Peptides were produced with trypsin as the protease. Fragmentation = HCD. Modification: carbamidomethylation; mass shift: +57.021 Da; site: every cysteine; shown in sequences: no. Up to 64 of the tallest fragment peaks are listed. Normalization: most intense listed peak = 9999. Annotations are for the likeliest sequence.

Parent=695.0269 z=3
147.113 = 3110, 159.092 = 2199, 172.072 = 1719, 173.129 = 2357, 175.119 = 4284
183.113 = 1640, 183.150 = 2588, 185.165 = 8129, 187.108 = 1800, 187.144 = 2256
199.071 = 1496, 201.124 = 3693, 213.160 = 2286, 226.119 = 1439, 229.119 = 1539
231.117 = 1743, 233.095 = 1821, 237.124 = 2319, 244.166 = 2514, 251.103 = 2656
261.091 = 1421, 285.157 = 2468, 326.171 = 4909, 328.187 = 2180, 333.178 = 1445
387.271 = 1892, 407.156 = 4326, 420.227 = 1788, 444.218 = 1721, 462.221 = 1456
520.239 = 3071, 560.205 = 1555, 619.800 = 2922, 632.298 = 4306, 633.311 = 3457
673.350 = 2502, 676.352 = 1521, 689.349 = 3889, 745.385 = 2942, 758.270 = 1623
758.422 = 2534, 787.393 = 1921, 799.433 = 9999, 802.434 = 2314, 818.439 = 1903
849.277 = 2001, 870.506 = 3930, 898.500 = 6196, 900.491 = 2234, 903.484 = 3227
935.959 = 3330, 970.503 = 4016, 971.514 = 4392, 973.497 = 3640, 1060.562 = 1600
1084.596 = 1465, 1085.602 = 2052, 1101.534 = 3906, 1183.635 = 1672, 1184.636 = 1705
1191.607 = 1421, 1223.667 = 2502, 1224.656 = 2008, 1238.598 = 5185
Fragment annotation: 175.119 (y1); 185.165 (a2); 213.160 (b2); 328.187 (b3); 387.271 (y3); 407.156 (internal DYQ); 520.239 (internal IDYQ); 619.800 (y11²⁺); 676.352 (y12²⁺); 689.349 (parent-NH3³⁺); 799.433 (y7); 935.959 (y16²⁺); 970.503 (y9); 971.514 (y9 isotope); 1101.534 (y10); 1238.598 (y11)
Likeliest peptide: VIDYQLIHMGNPAEDLVR, probable or VIDYQIIHMGNPAEDLVR, unlikely
I/L variants: identical fragment masses.
PTMs: none
Precursor error: +1.0 ppm
Explained intensity: 37%
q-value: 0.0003
Measured neutral mass: 2082.059 Da
Residues the ladder does not order: V1-I2, Y4-L6, G10-N11, P12-D15, L16-V17